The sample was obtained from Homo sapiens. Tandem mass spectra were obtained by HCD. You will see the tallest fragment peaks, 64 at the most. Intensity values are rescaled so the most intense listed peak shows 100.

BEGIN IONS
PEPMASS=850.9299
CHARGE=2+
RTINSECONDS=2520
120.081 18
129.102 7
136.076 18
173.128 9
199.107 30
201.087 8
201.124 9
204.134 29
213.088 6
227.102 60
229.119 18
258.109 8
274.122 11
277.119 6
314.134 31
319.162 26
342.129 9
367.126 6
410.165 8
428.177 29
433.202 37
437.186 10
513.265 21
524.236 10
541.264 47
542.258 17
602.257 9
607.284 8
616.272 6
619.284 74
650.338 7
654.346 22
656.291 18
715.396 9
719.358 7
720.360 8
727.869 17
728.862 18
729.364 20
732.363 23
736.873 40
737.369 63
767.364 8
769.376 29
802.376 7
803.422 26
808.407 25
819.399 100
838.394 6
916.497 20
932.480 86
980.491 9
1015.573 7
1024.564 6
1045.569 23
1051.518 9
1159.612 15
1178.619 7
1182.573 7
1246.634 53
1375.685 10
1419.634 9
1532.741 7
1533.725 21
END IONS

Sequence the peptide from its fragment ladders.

Precursor neutral mass is 1699.845 Da (m/z 850.9299, charge state 2+).

y series, C-terminal end first, starting from the mass of water plus a proton (19.018):
y2 204.134: +185.116 = a mass that would fit G + K
y3 319.162: +115.028 = possibly D
y4 433.202: +114.040 = N
y5 619.284: +186.082 = W
y6 732.363: +113.079 = L/I
y7 819.399: +87.036 = S
y8 932.480: +113.081 = L/I
y9 1045.569: +113.089 = L/I
y10 1159.612: +114.043 = N
y11 1246.634: +87.022 = S
y12 1375.685: +129.051 = E
Beyond the last y ion, up to the whole peptide (MH+): 325.17 = an unresolved gap

b series read N-terminus first; origin at a proton (1.007):
b2 229.119: +228.112 = a mass that would fit D + L/I, or E + V, or M + P
b 656.291: +427.172 = an unresolved gap
b 769.376: +113.085 = L/I

From b 229.119, y 1375.685 and the neutral mass: 97.06 = P

That gives [228.112]PESNLLSLWN[115.028][185.116]; these steps do not settle the rest. L stands for leucine or isoleucine, which have the same mass.

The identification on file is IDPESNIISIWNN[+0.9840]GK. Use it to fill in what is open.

228.112 Da is ID, whose residues add up to 228.111.
115.028 Da is N[+0.9840], whose residues add up to 115.027.
185.116 Da is GK, whose residues add up to 185.116.
The whole peptide comes to 1699.842 Da, against 1699.845 measured.

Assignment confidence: 99%
Peak labels: 819.40 (y7); 932.48 (y8); 619.28 (y5); 737.37 (y13++ iso1); 227.10 (PE internal); 1246.63 (y11); 541.26 (PESNI internal); 736.87 (y13++); 433.20 (y4); 314.13 (PES internal); 199.11 (PE-CO internal); 204.13 (y2); 769.38 (b7); 428.18 (PESN internal); 319.16 (y3); 732.36 (y6); 1045.57 (y9); 654.35 (PESNII internal); 229.12 (b2); 656.29 (b6); 727.87 (y13-H2O++); 1159.61 (y10); 524.24 (b5-H2O); 1375.69 (y12); 201.12 (a2); 602.26 (y5-NH3); 342.13 (DPE internal); 129.10 (y1-H2O); 802.38 (y7-NH3); 213.09 (DP internal)